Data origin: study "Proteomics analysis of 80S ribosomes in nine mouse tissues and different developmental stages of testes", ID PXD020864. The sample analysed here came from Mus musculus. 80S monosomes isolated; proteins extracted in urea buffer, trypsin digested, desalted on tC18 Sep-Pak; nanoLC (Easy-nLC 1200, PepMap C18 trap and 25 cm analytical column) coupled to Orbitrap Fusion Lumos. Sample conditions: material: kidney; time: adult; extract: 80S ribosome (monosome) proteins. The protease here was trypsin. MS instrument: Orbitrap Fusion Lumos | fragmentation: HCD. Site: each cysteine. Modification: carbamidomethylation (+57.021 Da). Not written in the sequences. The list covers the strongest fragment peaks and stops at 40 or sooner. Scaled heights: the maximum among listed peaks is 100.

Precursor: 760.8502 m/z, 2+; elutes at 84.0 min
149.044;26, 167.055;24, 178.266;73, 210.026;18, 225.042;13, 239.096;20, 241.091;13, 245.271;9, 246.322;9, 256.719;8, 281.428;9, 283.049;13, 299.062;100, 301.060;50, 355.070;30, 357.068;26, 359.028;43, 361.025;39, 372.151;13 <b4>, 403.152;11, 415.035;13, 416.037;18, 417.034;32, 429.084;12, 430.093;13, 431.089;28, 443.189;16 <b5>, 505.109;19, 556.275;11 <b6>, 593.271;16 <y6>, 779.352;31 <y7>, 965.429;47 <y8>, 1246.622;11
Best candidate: (+43.01)-SSGPALWWMNGSGK 40% or anything else 60%